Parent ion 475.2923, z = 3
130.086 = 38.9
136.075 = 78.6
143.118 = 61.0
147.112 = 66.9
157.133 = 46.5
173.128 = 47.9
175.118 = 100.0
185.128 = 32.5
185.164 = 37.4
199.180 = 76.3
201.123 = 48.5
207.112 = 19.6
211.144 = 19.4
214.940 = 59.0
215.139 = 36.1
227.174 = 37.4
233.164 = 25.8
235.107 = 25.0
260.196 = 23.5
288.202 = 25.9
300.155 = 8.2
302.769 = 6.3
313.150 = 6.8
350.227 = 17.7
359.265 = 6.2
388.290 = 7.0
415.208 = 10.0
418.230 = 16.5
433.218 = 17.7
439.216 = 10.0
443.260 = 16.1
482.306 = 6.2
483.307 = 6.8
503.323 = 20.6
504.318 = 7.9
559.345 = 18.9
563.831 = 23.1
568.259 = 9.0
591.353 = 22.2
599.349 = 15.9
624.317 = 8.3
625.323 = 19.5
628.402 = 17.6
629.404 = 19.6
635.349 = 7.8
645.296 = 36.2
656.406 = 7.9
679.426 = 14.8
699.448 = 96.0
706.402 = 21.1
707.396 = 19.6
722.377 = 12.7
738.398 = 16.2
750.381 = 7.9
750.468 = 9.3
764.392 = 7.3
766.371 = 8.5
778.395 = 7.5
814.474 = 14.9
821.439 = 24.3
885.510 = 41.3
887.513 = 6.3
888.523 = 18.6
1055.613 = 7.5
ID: LLAAGIADPVKVTR (prob. 0.99)
Modifications: none
Formula: C64H114N18O18
Residues the ladder does not order: G5-I6, P9-V10, K11-T13
Identified fragments:
175.118 y(1)
199.180 a(2)
227.174 b(2)
300.155 IAD internal
350.227 y(6)++
443.260 y(8)++
503.323 y(4)
563.831 y(11)++
599.349 y(12)++
699.448 y(6)
814.474 y(7)
885.510 y(8)
1055.613 y(10)

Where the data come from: Sample details: organism: Homo sapiens (ancient); material: dental calculus; extract: demineralized, SP3 protein extraction. The proteins had been digested by trypsin. The spectra were recorded on Q Exactive.